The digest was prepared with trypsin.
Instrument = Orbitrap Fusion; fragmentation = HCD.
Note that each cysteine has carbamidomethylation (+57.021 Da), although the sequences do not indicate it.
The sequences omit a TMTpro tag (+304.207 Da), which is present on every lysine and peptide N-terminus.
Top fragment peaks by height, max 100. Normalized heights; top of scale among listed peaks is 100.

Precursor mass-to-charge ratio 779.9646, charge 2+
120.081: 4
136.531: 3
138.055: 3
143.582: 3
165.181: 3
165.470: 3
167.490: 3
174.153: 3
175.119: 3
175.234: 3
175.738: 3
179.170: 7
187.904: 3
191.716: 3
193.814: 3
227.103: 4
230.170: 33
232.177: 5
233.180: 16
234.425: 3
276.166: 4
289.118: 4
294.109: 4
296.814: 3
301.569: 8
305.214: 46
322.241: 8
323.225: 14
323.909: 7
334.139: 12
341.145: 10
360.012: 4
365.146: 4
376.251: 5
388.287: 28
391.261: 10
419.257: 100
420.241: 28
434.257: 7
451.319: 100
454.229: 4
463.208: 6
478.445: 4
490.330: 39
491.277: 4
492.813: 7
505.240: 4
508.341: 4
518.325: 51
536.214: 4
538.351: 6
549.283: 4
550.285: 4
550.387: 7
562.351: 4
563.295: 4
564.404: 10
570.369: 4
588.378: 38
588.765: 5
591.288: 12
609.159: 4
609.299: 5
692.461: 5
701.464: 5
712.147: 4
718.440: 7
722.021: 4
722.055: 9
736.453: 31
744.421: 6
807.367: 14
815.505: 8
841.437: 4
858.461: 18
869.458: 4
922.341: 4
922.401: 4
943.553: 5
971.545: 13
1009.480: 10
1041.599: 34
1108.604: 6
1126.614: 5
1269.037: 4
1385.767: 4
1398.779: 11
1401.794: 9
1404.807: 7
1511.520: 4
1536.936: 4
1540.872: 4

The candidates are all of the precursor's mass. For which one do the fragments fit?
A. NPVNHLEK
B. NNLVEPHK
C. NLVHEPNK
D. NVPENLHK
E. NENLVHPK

D
Match counts for b and y ions: 3 for A, 5 for B, 3 for C, 11 for D and 3 for E.

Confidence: almost certain, 99%
Fragment matches:
* 227.103 = int PE
* 305.214 = cleaved tag
* 341.145 = int PEN
* 391.261 = a1
* 419.257 = b1
* 451.319 = y1
* 454.229 = int PENL
* 490.330 = a2
* 518.325 = b2
* 570.369 = y2-H2O
* 588.378 = y2
* 591.288 = int PENLH
* 701.464 = y3
* 744.421 = b4
* 815.505 = y4
* 841.437 = b5-NH3
* 858.461 = b5
* 943.553 = a6
* 971.545 = b6
* 1041.599 = y6
* 1108.604 = b7